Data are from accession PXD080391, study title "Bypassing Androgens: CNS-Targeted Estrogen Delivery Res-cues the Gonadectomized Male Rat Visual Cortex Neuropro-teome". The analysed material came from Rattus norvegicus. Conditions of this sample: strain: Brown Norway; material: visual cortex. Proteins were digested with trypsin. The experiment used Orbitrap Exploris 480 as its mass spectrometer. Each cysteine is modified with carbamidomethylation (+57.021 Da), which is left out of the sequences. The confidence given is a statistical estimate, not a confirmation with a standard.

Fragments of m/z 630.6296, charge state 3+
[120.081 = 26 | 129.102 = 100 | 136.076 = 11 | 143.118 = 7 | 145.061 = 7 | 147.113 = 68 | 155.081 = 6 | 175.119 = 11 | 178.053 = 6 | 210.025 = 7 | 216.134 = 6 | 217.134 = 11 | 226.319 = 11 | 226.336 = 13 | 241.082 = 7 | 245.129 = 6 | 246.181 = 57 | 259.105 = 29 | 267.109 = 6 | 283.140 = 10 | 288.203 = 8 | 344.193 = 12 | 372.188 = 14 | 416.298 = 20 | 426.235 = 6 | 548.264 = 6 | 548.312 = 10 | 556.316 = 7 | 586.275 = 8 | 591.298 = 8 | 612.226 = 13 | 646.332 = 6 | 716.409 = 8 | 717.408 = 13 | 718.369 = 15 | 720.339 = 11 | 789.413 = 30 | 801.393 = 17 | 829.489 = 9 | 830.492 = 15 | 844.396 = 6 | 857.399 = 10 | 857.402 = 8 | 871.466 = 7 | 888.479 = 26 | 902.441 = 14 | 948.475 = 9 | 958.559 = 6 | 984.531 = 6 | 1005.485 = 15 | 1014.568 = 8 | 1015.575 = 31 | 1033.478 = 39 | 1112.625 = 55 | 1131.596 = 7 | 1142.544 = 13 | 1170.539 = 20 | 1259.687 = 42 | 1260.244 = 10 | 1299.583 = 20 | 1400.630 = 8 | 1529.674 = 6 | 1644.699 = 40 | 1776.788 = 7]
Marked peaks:
m/z 147.113: y1
m/z 246.181: y2
m/z 591.298: y5
m/z 720.339: y6
m/z 857.399: y7
m/z 1776.788: y15
m/z 801.393: b7
m/z 902.441: b8
m/z 1033.478: b9
m/z 1170.539: b10
m/z 1299.583: b11
m/z 1400.630: b12
m/z 1529.674: b13
m/z 1644.699: b14
m/z 129.102: y1-H2O
m/z 143.118: a2
m/z 1005.485: a9
m/z 1142.544: a10
Peptide: LGLMRDDTMHETEDVK
How sure: 99%
PTMs: none
Elemental formula: C77H128N22O29S2
Calculated monoisotopic mass: 1888.8659 Da
Precursor mass error: +0.6 ppm
Share of listed intensity explained: 44%
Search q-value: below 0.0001
Order taken from the database: G2-D7
Probably co-isolated: FPGQLNADLRK [z=2] - b2 245.129, y3 416.298, y6 716.409, y7 829.489, y9 1014.568